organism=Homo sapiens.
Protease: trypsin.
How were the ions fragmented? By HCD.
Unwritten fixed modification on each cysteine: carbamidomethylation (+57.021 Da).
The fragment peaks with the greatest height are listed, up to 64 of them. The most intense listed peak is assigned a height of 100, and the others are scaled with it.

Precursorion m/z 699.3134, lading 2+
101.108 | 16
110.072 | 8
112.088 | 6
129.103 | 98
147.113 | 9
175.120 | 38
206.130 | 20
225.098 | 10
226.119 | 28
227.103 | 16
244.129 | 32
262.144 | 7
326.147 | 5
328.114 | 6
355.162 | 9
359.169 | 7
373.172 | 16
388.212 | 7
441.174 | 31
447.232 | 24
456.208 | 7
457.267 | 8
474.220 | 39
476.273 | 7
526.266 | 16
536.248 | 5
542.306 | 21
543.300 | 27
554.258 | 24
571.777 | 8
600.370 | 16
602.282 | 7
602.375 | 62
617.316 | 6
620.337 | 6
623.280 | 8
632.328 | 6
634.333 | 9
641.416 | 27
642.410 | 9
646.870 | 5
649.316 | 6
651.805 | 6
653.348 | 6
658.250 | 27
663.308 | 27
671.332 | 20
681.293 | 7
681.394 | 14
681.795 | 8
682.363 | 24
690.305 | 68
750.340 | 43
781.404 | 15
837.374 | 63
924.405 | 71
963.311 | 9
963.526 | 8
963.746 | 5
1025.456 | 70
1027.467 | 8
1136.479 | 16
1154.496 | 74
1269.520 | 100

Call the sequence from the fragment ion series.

Precursor m/z 699.3134 at 2+ works out to 1396.612 Da neutral mass.

y series, C-terminal end first, starting from the mass of water plus a proton (19.018):
y1 175.120: +156.102 = R
y(n) 447.232: +272.112 = a stretch that the mass alone does not identify
y(n) 663.308: +216.076 = maybe D + T, or E + S; order not shown
y(n) 750.340: +87.032 = S
y(n) 837.374: +87.034 = S
y(n) 924.405: +87.031 = S
y(n) 1025.456: +101.051 = T
y(n) 1154.496: +129.040 = E
y(n) 1269.520: +115.024 = D
Last y -> MH+ (whole peptide): 128.10 = K

b series from the N-terminal end, starting value H+ (1.007):
b2 244.129: +243.122 = maybe D + K, or R + S; order not shown
b3 373.172: +129.043 = E
b4 474.220: +101.048 = T
b(n) 1136.479: +662.259 = a stretch that the mass alone does not identify
What remains between the final b ion and the whole peptide (MH+, less water)? 243.13 = maybe D + K, or R + S; order not shown

From b 1136.479, y 447.232 and the neutral mass: 185.08 = maybe A + N, or G + Q; order not shown
From b 1136.479, y 175.120 and the neutral mass: 87.03 = S

What the steps support is KDETSSS[216.076][185.08]SR; they leave the rest open.

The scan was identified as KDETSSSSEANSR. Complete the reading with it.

216.076 Da is SE, whose residues add up to 216.075.
185.08 Da is AN, whose residues add up to 185.080.
Its calculated mass is 1396.607 Da, and the precursor gives 1396.612.

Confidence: 0.99
Peak annotations: 101.108 a1; 112.088 imm. R-NH3; 175.120 y1; 226.119 b2-H2O; 227.103 b2-NH3; 244.129 b2; 355.162 b3-H2O; 359.169 y3-NH3; 373.172 b3; 447.232 y4; 456.208 b4-H2O; 474.220 b4; 663.308 y6; 690.305 parent-H2O(2+); 750.340 y7; 837.374 y8; 924.405 y9; 1025.456 y10; 1136.479 b11; 1154.496 y11; 1269.520 y12